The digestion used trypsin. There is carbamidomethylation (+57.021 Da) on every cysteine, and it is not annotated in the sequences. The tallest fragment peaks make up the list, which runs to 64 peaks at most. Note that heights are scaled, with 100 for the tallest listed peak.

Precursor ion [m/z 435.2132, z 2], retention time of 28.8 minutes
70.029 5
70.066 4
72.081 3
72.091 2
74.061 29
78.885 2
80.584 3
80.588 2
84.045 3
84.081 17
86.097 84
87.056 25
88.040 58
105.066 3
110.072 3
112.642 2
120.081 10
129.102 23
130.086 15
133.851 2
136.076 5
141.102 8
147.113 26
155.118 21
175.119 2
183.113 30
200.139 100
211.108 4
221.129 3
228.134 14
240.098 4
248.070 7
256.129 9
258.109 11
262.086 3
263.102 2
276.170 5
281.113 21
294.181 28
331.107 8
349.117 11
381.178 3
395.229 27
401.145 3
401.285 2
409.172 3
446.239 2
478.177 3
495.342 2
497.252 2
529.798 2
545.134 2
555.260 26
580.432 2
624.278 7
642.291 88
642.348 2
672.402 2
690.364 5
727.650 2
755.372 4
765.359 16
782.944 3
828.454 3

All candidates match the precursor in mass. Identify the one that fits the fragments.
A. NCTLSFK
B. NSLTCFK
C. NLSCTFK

C (NLSCTFK).

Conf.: near certain
Fragment annotation: [(74.061, "Imm-T"), (84.081, "Imm-K-NH3"), (86.097, "Imm-L/I"), (87.056, "a1"), (120.081, "Imm-F"), (129.102, "y1-H2O"), (130.086, "y1-NH3"), (147.113, "y1"), (200.139, "a2"), (211.108, "b2-NH3"), (228.134, "b2"), (248.070, "internal SC"), (262.086, "internal CT"), (276.170, "y2-H2O"), (294.181, "y2"), (331.107, "internal SCT-H2O"), (349.117, "internal SCT"), (395.229, "y3"), (555.260, "y4"), (624.278, "y5-H2O"), (642.291, "y5"), (755.372, "y6")]